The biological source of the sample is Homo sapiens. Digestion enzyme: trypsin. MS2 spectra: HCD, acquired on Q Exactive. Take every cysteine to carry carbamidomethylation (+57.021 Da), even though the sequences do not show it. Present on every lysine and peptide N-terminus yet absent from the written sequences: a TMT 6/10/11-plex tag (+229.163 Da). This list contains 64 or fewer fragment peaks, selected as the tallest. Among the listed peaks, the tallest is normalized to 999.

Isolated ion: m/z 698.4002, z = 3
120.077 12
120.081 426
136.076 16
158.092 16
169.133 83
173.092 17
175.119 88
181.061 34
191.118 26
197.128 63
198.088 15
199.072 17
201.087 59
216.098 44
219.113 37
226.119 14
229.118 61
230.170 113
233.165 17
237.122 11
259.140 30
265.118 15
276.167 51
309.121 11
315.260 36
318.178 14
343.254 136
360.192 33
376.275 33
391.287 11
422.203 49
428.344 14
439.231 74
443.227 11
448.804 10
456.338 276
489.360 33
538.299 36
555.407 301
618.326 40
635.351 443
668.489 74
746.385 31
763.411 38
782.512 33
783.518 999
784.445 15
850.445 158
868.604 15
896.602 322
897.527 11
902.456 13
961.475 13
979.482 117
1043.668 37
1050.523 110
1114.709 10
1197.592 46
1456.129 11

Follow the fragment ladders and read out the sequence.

A precursor at m/z 698.4002 with charge 3+ means a neutral mass of 2092.179 Da.

Reading the y ions from the C-terminus, with water plus a proton (19.018) as the start:
y1 175.119: +156.101 = R
y2 276.167: +101.048 = T
y3 439.231: +163.064 = Y
y4 538.299: +99.068 = V
y5 635.351: +97.052 = P
y6 763.411: +128.060 = Q
y7 850.445: +87.034 = S
y8 979.482: +129.037 = E
y9 1050.523: +71.041 = A
y10 1197.592: +147.069 = F
Spacing between the final y ion and MH+: 895.59 = a gap, left open

b ions read from the N-terminal end; the starting point is a proton (1.007):
b1 343.254: +342.247 = L/I with the terminal +229.16
b2 456.338: +113.084 = L/I
b3 555.407: +99.069 = V
b4 668.489: +113.082 = L/I
b5 783.518: +115.029 = D
b6 896.602: +113.084 = L/I
b7 1043.668: +147.066 = F
b8 1114.709: +71.041 = A

Record: peptide LLVLDLFAESQPVYTR, matched; mass 2092.177 Da, calculated. The steps do not tell L from I, so the letters chosen there are not shown by the ladders.

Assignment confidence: 99%
Interpreted peaks: {"y1": 175.119, "y2": 276.167, "y3": 439.231, "y4": 538.299, "y5": 635.351, "y5²⁺": 318.178, "y6": 763.411, "y7": 850.445, "y8": 979.482, "y9": 1050.523, "y10": 1197.592, "b1": 343.254, "b2": 456.338, "b3": 555.407, "b4": 668.489, "b5": 783.518, "b6": 896.602, "b7": 1043.668, "b8": 1114.709, "y1-NH3": 158.092, "y2-NH3": 259.140, "y3-NH3": 422.203, "y5-NH3": 618.326, "y6-NH3": 746.385, "y8-H2O": 961.475, "a1": 315.260, "a2": 428.344, "a6": 868.604, "int. PV-CO": 169.133, "int. AE-CO": 173.092, "int. FA-CO": 191.118, "int. PV": 197.128, "int. SQ-H2O": 198.088, "int. AE": 201.087, "int. SQ": 216.098, "int. FA": 219.113, "int. QP": 226.119, "int. LD": 229.118, "int. YT-CO": 237.122, "int. YT": 265.118, "int. PVY": 360.192, "imm(F)": 120.081, "imm(Y)": 136.076, "tag ion": 230.170}